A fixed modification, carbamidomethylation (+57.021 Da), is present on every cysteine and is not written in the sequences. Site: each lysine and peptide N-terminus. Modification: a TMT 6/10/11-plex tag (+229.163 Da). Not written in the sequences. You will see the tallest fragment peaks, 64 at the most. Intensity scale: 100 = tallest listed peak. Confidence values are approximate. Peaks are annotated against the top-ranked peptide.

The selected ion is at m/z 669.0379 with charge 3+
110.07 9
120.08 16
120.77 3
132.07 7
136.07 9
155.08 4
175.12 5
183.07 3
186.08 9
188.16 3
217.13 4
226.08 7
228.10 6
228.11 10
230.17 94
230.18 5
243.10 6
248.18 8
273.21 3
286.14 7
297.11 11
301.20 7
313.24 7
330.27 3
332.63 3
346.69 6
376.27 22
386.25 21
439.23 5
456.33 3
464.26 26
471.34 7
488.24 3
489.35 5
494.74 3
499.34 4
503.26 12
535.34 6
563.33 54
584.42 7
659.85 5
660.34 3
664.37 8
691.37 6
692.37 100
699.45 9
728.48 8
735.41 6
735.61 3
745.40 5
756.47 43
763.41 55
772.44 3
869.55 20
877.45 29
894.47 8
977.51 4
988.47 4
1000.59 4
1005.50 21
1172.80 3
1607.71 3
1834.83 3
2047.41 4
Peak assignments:
- Y immonium, 136.07
- AN internal, 186.08
- intact tag, 230.17
- NQ internal, 243.10
- a1, 273.21
- b1, 301.20
- y1, 376.27
- b2, 464.26
- y2-H2O, 471.34
- y2, 489.35
- a3, 535.34
- b3, 563.33
- y3-H2O, 584.42
- a4, 664.37
- b4, 692.37
- y4, 699.45
- a5, 735.41
- b5-H2O, 745.40
- y5, 756.47
- b5, 763.41
- y6, 869.55
- b6, 877.45
- a7, 977.51
- b7-NH3, 988.47
- y7, 1000.59
- b7, 1005.50
Best match: AYVEANQMLGD[-18.0106]LIK
How sure: 0.60
Other contenders: none

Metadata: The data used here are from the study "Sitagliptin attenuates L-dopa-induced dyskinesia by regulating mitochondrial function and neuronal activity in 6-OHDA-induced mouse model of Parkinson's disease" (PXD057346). Sample organism: Mus musculus. Sample conditions: run type: fraction series; material: striatum; mixed conditions: vehicle + L-dopa and sitagliptin + L-dopa; fraction: fraction 07. Protease: trypsin. Acquired on Orbitrap Exploris 240 with HCD.